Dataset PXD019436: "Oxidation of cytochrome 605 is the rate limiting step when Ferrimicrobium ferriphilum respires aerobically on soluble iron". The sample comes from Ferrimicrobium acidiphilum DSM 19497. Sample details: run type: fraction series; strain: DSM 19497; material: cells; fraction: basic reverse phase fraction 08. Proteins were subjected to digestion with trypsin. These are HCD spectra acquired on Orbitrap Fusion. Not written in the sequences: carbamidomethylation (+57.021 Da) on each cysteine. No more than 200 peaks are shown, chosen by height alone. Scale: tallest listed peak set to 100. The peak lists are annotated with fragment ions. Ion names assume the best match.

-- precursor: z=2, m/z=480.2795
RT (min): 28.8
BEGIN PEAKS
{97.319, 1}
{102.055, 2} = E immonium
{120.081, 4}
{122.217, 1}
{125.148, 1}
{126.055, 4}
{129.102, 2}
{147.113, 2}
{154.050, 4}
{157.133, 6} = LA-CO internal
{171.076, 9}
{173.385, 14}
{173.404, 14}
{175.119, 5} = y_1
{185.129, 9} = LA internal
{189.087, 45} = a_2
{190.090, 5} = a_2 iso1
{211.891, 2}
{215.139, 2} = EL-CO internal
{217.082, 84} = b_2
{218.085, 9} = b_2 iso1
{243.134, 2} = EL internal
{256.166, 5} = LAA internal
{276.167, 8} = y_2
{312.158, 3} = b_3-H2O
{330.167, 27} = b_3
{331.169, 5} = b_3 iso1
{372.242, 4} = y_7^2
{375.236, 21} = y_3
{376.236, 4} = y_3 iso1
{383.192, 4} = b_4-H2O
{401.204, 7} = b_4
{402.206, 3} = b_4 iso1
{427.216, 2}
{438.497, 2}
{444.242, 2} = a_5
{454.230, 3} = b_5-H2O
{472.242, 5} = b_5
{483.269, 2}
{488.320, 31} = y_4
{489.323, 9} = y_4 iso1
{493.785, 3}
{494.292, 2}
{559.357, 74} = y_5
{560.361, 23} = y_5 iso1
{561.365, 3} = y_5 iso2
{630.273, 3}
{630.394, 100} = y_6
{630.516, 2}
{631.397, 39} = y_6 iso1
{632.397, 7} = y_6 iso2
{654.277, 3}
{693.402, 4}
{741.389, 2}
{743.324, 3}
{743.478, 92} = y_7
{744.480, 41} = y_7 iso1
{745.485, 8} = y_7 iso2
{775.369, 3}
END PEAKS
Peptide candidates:
* SELAALVTR: confident, 99%
Modified residues: none | Formula: C41H74N12O14 | Mass error: -0.3 ppm | Cleavages seen: 7 of 8 | Source protein: Uncharacterized protein (FEAC_08180, A0A0D8FWQ9) | Measured neutral mass: 958.544 Da